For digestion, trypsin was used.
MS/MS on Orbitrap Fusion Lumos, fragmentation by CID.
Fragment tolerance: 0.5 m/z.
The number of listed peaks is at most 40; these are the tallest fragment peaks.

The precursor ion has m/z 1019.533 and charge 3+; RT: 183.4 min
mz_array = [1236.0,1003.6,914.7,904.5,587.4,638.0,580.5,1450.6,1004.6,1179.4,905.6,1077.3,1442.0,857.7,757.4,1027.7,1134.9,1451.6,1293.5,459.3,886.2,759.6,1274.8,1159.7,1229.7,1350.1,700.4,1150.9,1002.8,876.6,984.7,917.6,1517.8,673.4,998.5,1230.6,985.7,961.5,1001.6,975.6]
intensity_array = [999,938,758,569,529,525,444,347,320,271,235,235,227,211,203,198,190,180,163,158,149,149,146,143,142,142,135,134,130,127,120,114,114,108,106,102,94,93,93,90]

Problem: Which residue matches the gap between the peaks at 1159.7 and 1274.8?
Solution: The gap comes to 115.1. The residue that fits is aspartate (D), residue mass 115.0.

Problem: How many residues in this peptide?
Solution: Number of residues: 24.

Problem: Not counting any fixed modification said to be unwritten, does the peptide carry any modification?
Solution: Yes. Modification entry: a TMT 6/10/11-plex tag on the N-terminus and a TMT 6/10/11-plex tag on K20.

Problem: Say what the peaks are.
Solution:
917.6 → y5
459.3 → y5++
1159.7 → y7 +IE
580.5 → y7++
1274.8 → y8 +D
638.0 → y8++
1517.8 → y11 +GAD
759.6 → y11++
857.7 → y13++ +PV
886.2 → y14++ +G
914.7 → y15++ +G
1027.7 → y17++ +PE
1077.3 → y18++ +V
1150.9 → y19++ +F
1179.4 → y20++ +G
1236.0 → y21++ +L
1293.5 → y22++ +D
1350.1 → y23++ +I
587.4 → b3 +[TMT6plex]-EID
700.4 → b4 +L
757.4 → b5 +G
904.5 → b6 +F
1003.6 → b7 +V
1229.7 → b9 +PE
1442.0 → b23++
975.6 → a7
905.6 → b6 iso1
1004.6 → b7 iso1
1230.6 → b9 iso1

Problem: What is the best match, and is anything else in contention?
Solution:
* [TMT6plex]-EIDLGFVPEGGPVGADDIEK[TMT6plex]QQER, near certain

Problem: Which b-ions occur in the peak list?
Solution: b3, b4, b5, b6, b7, b9 and b23.

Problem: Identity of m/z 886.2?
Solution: The peak at m/z 886.2 is assigned to y14++, which represents the last 14 residues (GPVGADDIEKQQER), charge 2+.

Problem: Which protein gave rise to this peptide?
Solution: MIA SH3 domain ER export factor 3 (Mia3, A0ABK0LMS4), residues 1126 to 1149.

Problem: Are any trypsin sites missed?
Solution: The peptide has 1, after K20.